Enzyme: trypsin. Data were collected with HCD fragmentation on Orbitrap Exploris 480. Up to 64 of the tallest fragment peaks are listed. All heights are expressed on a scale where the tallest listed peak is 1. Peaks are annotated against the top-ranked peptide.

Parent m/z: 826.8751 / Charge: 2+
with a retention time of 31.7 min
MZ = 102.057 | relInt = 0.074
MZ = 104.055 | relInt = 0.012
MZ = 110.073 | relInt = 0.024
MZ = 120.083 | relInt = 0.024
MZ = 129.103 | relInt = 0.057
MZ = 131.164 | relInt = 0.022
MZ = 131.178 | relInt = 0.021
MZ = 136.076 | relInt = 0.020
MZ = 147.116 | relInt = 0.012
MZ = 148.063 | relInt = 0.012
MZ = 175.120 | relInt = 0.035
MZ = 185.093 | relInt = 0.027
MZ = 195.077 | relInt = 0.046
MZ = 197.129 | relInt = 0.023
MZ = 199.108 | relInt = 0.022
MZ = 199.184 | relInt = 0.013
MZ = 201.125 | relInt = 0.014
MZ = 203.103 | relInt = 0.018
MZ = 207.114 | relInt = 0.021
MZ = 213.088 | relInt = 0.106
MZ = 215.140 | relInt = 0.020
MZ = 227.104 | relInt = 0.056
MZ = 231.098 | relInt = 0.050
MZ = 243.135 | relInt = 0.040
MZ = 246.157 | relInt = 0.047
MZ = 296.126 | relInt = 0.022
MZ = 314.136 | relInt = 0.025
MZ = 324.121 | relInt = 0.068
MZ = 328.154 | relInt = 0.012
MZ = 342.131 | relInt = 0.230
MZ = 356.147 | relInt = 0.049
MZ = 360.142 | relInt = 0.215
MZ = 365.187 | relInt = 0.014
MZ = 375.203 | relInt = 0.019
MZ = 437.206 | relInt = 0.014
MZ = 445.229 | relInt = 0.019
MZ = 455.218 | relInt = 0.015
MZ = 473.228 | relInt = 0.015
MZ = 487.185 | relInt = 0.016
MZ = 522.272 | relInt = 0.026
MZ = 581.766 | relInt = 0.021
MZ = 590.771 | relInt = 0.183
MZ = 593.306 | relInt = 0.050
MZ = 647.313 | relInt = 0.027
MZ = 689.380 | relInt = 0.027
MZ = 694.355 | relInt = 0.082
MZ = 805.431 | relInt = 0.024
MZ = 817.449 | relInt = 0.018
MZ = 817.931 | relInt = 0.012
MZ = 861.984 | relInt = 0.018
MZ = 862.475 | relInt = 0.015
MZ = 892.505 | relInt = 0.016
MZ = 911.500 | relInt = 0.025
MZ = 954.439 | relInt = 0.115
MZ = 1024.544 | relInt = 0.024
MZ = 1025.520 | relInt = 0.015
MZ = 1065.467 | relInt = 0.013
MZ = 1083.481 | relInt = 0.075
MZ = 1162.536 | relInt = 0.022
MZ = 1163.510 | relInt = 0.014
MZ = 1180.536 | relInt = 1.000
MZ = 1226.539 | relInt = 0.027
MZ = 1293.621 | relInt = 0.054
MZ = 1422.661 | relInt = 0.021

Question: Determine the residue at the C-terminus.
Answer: Arginine, i.e. R.

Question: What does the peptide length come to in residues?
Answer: 14 residues long.

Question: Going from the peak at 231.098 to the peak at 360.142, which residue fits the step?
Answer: The gap is 129.044, which matches glutamate (E), residue mass 129.043.

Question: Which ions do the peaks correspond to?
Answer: 1180.536: y10, 342.131: b3-H2O, 360.142: b3, 590.771: y10++, 954.439: y8, 213.088: b2-H2O, 694.355: y6, 1083.481: y9, 102.057: imm. E, 227.104: int(PE), 1293.621: y11, 231.098: b2, 593.306: y5, 356.147: int(PEE), 246.157: y2, 243.135: int(EL), 175.120: y1, 647.313: y11++, 522.272: y4, 120.083: imm. F, 199.108: int(PE-CO), 1422.661: y12, 581.766: y10-H2O++, 215.140: int(EL-CO), 445.229: a4, 375.203: y3, 203.103: a2, 487.185: int(PEEM), 473.228: b4, 455.218: b4-H2O, 1163.510: y10-NH3, 1065.467: y9-H2O, 104.055: imm. M

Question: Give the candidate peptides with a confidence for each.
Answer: ETELPEEMTAFEAR
Assignment confidence: probable

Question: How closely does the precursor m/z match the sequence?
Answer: m/z calculated: 826.8773. Resulting error: -2.6 ppm.

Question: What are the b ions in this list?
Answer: b2, b3 and b4.

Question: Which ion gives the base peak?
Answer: At m/z 1180.536 the ion is y10, which denotes the last 10 residues (PEEMTAFEAR), charge 1+.